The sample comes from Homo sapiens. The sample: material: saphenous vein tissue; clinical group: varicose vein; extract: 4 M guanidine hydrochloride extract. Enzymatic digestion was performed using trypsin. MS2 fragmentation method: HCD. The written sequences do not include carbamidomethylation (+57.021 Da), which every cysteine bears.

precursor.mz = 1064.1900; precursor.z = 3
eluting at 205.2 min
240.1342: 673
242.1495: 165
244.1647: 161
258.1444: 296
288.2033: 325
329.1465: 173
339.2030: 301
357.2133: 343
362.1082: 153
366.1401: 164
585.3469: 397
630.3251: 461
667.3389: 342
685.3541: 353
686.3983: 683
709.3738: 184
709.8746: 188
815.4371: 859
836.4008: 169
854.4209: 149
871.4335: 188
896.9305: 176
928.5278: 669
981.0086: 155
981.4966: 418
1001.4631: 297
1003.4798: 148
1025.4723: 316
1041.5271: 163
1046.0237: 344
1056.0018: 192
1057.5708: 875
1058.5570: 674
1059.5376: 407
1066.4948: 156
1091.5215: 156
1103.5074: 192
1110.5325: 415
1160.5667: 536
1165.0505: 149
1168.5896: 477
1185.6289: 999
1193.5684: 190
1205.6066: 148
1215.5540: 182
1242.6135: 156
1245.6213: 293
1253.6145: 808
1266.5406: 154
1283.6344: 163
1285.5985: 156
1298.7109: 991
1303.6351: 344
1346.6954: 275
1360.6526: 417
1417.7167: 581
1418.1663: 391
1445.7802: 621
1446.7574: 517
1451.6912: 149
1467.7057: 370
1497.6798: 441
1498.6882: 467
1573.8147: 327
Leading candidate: EKVDNVWTEESWNQFLQELETGQRPK
Match probability: 99%
Modifications: none | Source protein: Vinexin (SORBS3, O60504) | Location: 231-256 | Organism: Homo sapiens | Stretches of unproven order: E1-K2, D4-V6, T8-E10, S11-N13, G22-R24, P25-K26
Fragment assignments:
- 240.1342: b(2)-H2O
- 242.1495: int(LQ)
- 244.1647: y(2)
- 258.1444: b(2)
- 329.1465: int(VDN)
- 339.2030: b(3)-H2O
- 357.2133: b(3)
- 585.3469: y(5)
- 667.3389: b(6)-H2O
- 685.3541: b(6)
- 686.3983: y(6)
- 815.4371: y(7)
- 854.4209: b(7)-NH3
- 871.4335: b(7)
- 928.5278: y(8)
- 981.0086: y(16)++
- 1003.4798: b(16)++
- 1057.5708: y(9)
- 1160.5667: y(19)++
- 1168.5896: y(10)-NH3
- 1185.6289: y(10)
- 1253.6145: y(20)++
- 1298.7109: y(11)
- 1445.7802: y(12)
- 1573.8147: y(13)